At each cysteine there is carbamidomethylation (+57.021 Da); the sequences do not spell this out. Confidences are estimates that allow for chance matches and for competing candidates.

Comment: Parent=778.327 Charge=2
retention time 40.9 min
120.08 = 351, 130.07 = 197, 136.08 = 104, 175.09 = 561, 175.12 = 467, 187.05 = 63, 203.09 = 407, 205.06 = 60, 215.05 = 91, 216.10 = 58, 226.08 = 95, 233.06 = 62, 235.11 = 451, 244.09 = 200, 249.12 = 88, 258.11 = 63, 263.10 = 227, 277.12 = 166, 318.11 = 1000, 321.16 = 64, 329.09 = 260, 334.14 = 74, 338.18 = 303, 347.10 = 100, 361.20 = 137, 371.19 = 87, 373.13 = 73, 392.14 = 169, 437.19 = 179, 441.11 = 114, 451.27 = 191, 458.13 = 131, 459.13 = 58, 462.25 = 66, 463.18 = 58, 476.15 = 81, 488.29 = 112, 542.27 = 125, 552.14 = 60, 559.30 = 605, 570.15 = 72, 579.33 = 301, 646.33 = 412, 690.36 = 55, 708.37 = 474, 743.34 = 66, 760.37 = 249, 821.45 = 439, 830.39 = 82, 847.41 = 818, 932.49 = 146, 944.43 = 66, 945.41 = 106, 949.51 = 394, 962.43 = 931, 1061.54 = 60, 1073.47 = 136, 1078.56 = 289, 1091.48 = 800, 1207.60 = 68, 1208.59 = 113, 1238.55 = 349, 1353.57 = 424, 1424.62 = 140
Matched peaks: 175.12 [y1+]; 361.20 [y2+]; 462.25 [y3+]; 559.30 [y4+]; 646.33 [y5+]; 760.37 [y6+]; 847.41 [y7+]; 962.43 [y8+]; 1091.48 [y9+]; 1238.55 [y10+]; 1353.57 [y11+]; 1424.62 [y12+]; 203.09 [b2+]; 318.11 [b3+]; 542.27 [y4-NH3+]; 743.34 [y6-NH3+]; 830.39 [y7-NH3+]; 944.43 [y8-H2O+]; 945.41 [y8-NH3+]; 1073.47 [y9-H2O+]; 175.09 [a2+]; 235.11 [int(DF-CO)]; 249.12 [int(FE-CO)]; 263.10 [int(DF)]; 277.12 [int(FE)]; 334.14 [int(ADF)]; 392.14 [int(DFE)]; 463.18 [int(ADFE)]; 120.08 [imm F]
Sequence: MADFEDSNSPTWR [99%]
Elemental formula: C66H94N18O24S | Theoretical neutral mass: 1554.6409 Da | Explained intensity: 65% | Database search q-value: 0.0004 | Measured neutral mass: 1554.639 Da | Stretches of unproven order: none

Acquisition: Protease used: trypsin. Fragmentation = HCD.